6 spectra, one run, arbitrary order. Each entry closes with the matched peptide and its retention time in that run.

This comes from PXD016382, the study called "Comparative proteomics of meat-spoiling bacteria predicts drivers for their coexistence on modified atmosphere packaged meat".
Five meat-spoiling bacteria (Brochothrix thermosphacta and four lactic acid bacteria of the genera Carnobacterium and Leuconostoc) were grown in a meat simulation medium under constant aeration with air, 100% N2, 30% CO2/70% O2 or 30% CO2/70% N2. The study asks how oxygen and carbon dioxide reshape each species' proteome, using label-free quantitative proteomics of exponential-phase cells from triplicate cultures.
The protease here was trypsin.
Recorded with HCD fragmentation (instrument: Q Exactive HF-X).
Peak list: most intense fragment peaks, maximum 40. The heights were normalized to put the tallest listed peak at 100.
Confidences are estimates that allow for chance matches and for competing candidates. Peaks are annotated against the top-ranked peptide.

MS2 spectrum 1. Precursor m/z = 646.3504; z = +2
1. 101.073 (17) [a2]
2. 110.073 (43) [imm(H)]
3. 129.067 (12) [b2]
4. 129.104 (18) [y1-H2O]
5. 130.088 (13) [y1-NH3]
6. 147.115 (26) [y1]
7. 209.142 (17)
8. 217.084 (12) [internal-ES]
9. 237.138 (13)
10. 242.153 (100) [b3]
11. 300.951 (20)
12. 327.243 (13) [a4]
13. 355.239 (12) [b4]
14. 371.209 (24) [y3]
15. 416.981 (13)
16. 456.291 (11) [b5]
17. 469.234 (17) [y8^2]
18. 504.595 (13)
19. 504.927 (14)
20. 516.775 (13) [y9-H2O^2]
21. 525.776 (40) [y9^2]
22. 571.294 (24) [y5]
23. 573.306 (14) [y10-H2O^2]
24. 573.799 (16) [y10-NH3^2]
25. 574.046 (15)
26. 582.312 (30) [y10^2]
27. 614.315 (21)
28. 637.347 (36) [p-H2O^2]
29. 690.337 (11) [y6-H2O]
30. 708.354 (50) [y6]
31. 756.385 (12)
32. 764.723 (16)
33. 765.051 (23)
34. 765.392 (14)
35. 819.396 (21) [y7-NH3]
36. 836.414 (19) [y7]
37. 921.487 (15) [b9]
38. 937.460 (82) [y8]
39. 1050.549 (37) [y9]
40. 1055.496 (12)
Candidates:
1. GAILTQHAESHK (prob. 0.99)
Eluted at 25.6 min

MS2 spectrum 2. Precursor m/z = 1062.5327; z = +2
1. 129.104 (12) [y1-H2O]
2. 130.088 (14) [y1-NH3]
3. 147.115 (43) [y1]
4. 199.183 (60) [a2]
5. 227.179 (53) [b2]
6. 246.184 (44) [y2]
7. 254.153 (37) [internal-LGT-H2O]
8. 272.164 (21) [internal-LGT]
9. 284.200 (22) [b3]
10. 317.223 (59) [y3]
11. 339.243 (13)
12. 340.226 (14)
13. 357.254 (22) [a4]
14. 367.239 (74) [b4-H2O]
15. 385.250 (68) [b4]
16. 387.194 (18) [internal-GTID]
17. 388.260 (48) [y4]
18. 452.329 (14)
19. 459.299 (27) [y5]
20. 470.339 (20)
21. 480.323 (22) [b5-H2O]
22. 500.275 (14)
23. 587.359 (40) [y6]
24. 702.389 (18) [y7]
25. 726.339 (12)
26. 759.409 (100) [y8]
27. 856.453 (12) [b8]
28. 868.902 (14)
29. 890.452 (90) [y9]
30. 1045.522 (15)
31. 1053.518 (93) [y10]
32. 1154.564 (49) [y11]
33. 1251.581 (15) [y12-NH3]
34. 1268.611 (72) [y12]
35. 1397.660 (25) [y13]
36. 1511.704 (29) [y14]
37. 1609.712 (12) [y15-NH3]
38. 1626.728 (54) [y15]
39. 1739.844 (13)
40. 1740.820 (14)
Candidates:
1. ILGTIDNENTYMGDQAAAVK (prob. 0.99)
Eluted at 46.7 min

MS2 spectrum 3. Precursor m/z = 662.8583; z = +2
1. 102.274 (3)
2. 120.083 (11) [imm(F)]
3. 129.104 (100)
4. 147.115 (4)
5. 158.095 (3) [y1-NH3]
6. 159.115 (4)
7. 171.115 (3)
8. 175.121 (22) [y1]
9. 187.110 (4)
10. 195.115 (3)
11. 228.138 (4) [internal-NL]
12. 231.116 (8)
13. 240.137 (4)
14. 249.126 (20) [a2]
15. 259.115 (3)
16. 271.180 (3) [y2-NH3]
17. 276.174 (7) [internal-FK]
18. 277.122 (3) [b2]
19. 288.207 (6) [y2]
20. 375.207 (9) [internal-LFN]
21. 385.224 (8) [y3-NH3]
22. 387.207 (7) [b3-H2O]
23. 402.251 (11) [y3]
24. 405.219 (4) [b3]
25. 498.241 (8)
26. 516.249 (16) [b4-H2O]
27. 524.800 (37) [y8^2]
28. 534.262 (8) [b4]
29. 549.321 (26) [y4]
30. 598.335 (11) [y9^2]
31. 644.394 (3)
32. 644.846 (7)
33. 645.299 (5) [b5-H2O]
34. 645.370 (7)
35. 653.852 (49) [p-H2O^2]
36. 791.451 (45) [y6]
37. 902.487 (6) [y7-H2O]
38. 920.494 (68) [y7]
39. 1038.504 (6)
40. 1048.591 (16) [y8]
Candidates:
1. EFKEELFNLR (prob. 0.99)
Eluted at 50.7 min

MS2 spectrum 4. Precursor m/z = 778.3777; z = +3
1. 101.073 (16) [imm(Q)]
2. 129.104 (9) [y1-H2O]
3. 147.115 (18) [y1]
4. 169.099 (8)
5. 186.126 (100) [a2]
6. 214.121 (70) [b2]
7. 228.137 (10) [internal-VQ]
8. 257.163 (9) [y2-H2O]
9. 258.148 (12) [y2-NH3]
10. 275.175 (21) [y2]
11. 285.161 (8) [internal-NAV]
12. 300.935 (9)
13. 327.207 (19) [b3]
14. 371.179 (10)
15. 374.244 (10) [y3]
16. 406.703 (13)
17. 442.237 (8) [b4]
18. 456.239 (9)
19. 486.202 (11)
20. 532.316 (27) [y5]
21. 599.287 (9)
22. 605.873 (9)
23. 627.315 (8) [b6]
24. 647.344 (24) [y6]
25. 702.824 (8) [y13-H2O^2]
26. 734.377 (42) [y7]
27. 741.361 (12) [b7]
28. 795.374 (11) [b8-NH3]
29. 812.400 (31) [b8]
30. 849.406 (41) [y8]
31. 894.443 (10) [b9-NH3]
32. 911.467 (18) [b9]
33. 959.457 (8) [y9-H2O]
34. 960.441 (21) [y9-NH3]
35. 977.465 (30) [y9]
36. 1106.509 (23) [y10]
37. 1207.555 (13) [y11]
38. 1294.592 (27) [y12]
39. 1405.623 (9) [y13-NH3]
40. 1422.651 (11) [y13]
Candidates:
1. NVLDGQNAVQSTEQDSN[Deamidated]GTVQK (prob. 0.99)
Eluted at 37.3 min

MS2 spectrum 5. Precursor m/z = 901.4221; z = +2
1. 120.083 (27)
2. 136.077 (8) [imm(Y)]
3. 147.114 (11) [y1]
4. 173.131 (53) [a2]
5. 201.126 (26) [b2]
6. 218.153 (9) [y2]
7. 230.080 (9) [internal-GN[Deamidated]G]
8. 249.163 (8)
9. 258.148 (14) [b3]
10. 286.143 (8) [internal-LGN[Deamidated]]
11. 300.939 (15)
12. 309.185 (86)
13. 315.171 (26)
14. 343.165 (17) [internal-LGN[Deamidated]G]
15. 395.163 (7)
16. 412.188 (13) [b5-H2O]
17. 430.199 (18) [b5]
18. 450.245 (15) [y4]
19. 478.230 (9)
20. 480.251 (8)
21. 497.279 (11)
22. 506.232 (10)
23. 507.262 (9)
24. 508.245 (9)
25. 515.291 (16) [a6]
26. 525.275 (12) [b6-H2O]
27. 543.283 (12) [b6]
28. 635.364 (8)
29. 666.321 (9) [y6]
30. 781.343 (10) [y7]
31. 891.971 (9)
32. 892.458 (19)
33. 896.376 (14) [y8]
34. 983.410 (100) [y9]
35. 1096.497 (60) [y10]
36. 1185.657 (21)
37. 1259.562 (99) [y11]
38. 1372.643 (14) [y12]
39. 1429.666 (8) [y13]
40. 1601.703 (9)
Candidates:
1. SLGN[Deamidated]GIYISDDTDTMAK (prob. 0.99)
Eluted at 47.5 min

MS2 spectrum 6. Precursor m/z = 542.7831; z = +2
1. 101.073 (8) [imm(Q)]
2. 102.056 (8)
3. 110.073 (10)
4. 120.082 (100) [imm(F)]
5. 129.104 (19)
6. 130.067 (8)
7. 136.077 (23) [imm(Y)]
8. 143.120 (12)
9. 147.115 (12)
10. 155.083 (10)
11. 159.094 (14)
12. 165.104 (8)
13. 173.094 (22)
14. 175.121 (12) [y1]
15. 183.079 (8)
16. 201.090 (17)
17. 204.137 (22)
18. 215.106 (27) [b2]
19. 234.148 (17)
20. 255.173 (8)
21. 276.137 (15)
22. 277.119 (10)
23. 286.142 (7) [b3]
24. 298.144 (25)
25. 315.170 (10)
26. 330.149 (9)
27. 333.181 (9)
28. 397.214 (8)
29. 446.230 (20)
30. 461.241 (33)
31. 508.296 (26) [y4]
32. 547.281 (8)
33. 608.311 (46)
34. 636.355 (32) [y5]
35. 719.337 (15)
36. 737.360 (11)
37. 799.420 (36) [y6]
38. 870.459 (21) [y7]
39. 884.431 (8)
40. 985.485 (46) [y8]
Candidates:
1. VN[Deamidated]AYQSFVR (prob. 0.99)
Eluted at 41.8 min